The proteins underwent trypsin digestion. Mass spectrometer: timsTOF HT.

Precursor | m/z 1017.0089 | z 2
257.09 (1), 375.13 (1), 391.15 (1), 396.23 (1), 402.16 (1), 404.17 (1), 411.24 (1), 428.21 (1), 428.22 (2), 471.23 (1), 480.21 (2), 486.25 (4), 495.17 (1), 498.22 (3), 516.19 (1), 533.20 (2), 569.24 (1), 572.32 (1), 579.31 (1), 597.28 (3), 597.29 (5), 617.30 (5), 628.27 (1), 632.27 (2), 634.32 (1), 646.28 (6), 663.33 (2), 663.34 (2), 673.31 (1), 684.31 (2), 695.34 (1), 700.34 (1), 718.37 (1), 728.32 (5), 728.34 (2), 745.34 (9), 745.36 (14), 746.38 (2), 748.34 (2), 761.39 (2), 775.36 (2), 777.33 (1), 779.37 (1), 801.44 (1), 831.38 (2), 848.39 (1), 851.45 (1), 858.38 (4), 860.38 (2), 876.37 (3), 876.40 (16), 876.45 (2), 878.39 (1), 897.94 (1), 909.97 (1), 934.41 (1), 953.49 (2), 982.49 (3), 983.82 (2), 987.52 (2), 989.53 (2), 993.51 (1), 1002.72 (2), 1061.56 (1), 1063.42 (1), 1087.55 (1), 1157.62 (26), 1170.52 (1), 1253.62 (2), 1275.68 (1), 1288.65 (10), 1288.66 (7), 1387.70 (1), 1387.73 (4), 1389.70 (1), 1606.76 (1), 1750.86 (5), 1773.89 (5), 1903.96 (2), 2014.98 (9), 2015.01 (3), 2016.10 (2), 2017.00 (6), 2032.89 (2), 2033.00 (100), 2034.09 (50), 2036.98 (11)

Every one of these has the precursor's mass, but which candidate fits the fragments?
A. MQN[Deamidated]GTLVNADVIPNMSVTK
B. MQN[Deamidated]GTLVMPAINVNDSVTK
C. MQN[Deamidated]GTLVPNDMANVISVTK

The peptide is MQN[Deamidated]GTLVMPAINVNDSVTK (B). b and y ions that find a matching peak: 8 for A, 14 for B and 8 for C.

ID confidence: fairly confident
Peaks accounted for: {"2033.00": "parent", "1157.62": "y11", "876.40": "b8", "745.36": "b7", "1288.66": "y12", "646.28": "b6", "1773.89": "y17", "728.32": "b7-NH3", "858.38": "b8-H2O", "486.25": "y9-H2O^2+", "1387.73": "y13", "663.33": "y6", "876.45": "y8", "989.53": "y9", "1253.62": "b12-H2O", "533.20": "b5", "375.13": "b3", "628.27": "b6-H2O", "579.31": "y11^2+", "801.44": "y15^2+", "402.16": "internal-QN[Deamidated]GT"}